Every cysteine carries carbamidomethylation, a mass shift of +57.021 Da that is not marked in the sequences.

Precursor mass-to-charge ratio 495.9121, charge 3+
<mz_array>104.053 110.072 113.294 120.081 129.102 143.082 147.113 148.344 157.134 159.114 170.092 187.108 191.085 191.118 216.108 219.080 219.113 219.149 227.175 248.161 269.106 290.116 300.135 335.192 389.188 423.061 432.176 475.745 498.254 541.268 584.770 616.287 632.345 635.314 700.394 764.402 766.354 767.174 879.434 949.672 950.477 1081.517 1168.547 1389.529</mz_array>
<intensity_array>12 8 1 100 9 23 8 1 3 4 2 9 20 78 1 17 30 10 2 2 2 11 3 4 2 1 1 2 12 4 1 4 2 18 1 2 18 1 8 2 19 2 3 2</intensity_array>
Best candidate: AFVSMALMHYSTK
Match confidence: high, 99%
Other contenders: nothing close
Elemental formula: C67H104N16O18S2
Precursor mass error: -0.8 ppm
Backbone bonds with an ion: 11 of 12
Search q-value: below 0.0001
Annotated peaks: {"Imm-M": 104.053, "Imm-H": 110.072, "Imm-F": 120.081, "y1-H2O": 129.102, "y1": 147.113, "int VS-CO": 159.114, "int VS": 187.108, "int SM-CO": 191.085, "a2": 191.118, "int SM": 219.080, "b2": 219.113, "y2": 248.161, "int MH": 269.106, "int SMA": 290.116, "y3": 335.192, "int VSMA": 389.188, "y8++": 475.745, "y4": 498.254, "y9++": 541.268, "y10++": 584.770, "y5": 635.314, "y6": 766.354, "y7": 879.434, "y8": 950.477, "y9": 1081.517, "y10": 1168.547}

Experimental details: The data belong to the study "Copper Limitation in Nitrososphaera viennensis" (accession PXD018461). This sample is of Nitrososphaera viennensis EN76 origin. Recorded for this sample: strain: EN76; material: cells; treatment: copper limitation (TETA chelator); time: 13 days; extract: TRIzol protein extract. For digestion, trypsin was used. Run on Q Exactive Plus. Peaks come from MaxQuant's processed lists, in which most multiply charged fragments are given as 1+.